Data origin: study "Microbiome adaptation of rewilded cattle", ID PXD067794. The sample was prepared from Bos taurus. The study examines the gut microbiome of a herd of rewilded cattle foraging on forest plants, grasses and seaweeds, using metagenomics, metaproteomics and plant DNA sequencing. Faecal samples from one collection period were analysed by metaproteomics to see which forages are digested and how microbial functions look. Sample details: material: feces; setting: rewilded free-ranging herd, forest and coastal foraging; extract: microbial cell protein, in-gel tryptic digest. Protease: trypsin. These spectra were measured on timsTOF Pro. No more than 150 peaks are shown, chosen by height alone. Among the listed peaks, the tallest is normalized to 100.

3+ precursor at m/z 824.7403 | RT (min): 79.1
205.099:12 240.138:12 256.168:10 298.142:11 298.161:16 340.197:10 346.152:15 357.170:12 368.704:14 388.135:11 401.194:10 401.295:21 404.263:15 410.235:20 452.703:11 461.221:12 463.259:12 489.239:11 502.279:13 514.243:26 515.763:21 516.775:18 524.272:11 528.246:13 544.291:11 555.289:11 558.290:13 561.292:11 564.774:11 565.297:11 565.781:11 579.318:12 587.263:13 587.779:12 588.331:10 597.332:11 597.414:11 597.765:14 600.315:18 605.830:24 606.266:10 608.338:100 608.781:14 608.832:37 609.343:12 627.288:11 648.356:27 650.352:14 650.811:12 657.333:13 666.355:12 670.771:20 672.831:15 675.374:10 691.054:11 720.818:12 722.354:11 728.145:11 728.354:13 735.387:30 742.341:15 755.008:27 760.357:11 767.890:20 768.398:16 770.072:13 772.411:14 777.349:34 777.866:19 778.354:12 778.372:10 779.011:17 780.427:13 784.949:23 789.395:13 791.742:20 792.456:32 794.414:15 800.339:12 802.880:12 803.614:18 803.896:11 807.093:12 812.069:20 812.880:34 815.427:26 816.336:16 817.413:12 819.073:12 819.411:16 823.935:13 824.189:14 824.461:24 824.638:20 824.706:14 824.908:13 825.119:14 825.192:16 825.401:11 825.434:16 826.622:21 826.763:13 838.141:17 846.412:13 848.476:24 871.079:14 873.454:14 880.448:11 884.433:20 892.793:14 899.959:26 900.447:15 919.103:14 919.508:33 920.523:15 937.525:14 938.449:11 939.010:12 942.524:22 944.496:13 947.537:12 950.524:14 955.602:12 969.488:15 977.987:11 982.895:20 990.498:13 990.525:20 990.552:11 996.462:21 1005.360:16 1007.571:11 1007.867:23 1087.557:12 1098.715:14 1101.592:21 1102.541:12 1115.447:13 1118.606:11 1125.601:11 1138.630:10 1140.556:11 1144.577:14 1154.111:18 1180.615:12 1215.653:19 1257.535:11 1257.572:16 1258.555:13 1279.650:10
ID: LPM[Oxidation]FSQFAGFDPQAALSEIATSK
ID confidence: fairly high
Other possibilities: -
Modifications: oxidation on M3; Chemical formula: C112H170N26O35S; Calculated monoisotopic mass: 2471.2043 Da; Matched intensity: 17%; Bonds covered: 8 of 22; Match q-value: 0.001; Observed mass: 2471.199 Da; Residues whose order the peaks leave open: L1-A8, G9-D11, E18-K23
Assigned peaks:
648.36  y6
735.39  y7
848.48  y8
919.51  y9
990.55  y10
1118.61  y11
1215.65  y12
608.34  y12²⁺
767.89  y15²⁺
938.45  b8
1257.57  b11
502.28  y5-NH3
1101.59  y11-NH3
657.33  y13-NH3²⁺
794.41  y16-H2O²⁺
819.07  p-NH3³⁺
768.40  y15²⁺ M+1
819.41  p-NH3³⁺ M+1